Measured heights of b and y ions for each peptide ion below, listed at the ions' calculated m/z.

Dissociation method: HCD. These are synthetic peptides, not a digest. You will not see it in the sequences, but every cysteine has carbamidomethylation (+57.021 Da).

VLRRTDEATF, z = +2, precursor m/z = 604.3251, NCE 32
166.086	17 <y1>
267.134	20 <y2>
371.222	100 <b6^2>
435.743	19 <b7^2>
471.262	11 <b8^2>
521.786	16 <b9^2>
554.791	3 <y9^2>
741.437	4 <b6>
839.389	4 <y7>

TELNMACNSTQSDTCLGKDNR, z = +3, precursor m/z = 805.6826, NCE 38
175.119	27 <y1>
231.098	100 <b2>
289.162	95 <y2>
404.189	20 <y3>
532.284	10 <y4>
589.305	36 <y5>
702.389	8 <y6>
862.420	16 <y7>
963.468	37 <y8>
1078.495	16 <y9>
1165.527	30 <y10>
1394.633	9 <y12>
1481.665	12 <y13>

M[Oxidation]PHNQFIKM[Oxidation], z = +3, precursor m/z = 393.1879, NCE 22
166.053	15 <y1>
204.120	3 <y3^2>
245.095	1 <b2>
248.602	5 <b4^2>
277.654	9 <y4^2>
294.148	52 <y2>
312.632	20 <b5^2>
341.683	2 <y5^2>
382.154	10 <b3>
386.166	3 <b6^2>
398.705	4 <y6^2>
407.232	100 <y3>
467.234	8 <y7^2>
496.197	6 <b4>
506.755	4 <b8^2>
515.761	61 <y8^2>
554.301	46 <y4>
624.256	19 <b5>
682.359	2 <y5>
771.324	3 <b6>
796.402	3 <y6>
884.408	2 <b7>

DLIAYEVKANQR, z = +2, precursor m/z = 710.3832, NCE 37
175.119	12 <y1>
229.118	100 <b2>
303.178	6 <y2>
342.202	50 <b3>
358.214	6 <y6^2>
413.239	19 <b4>
417.220	12 <y3>
422.735	4 <y7^2>
488.258	38 <y4>
504.267	14 <y8^2>
539.786	12 <y9^2>
576.303	2 <b5>
596.328	6 <y10^2>
616.353	46 <y5>
652.870	1 <y11^2>
705.345	2 <b6>
715.421	51 <y6>
844.464	49 <y7>
1007.527	55 <y8>
1078.564	73 <y9>
1191.648	10 <y10>